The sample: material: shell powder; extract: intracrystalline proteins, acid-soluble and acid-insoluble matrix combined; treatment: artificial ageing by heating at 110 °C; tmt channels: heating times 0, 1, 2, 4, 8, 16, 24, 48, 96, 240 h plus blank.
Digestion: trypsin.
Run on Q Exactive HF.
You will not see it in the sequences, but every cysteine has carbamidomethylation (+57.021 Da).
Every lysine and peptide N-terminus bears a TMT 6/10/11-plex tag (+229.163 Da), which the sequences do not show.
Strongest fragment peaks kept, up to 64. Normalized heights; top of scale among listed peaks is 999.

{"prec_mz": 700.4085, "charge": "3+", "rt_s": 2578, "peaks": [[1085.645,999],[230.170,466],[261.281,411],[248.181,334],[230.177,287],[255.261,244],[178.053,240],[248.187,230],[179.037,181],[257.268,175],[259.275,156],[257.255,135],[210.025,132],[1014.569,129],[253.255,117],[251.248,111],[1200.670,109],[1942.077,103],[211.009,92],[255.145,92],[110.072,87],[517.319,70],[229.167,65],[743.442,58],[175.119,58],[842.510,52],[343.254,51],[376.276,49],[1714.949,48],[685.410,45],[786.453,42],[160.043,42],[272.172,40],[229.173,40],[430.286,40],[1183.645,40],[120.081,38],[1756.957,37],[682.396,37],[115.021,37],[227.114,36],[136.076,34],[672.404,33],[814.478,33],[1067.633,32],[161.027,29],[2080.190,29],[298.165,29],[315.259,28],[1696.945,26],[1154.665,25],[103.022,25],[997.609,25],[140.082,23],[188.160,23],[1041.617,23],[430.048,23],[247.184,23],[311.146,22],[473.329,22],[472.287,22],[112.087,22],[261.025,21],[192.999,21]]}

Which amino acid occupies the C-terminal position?
R = arginine.

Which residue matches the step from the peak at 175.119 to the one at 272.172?
The gap is 97.053, which matches proline (P), residue mass 97.053.

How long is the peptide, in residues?
Length: 18 residues.

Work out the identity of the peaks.
y1+ +R (175.119), y2+ +P (272.172), y4+ +SL (472.287), y6+ +TV (672.404), y7+ +A (743.442), y8+ +V (842.510), y10+ +SR (1085.645), y11+ +N[Deamidated] (1200.670), y17+ (1756.957), b1+ +L (343.254), b2+ +S (430.286), b3+ +S (517.319), b5+ +PA (685.410), b6+ +T (786.453), b8+ +LN[Deamidated] (1014.569), b15+ (1714.949), y2-NH3+ (255.145), y10-H2O+ (1067.633), y11-NH3+ (1183.645), b15-H2O+ (1696.945), a1+ (315.259), imm. R-NH3 (112.087), tag ion (230.170)

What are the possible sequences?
{"LSSPATLN[Deamidated]SRVATVSLPR": "99%"}

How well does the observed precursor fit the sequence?
With a calculated m/z of 700.4056, the error comes to +4.2 ppm.

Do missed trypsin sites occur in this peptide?
1, located after R10.

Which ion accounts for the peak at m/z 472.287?
It is y4+ at m/z 472.287: the last 4 residues (SLPR), charge 1+.

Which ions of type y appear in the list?
y1, y2, y4, y6, y7, y8, y10, y11 and y17.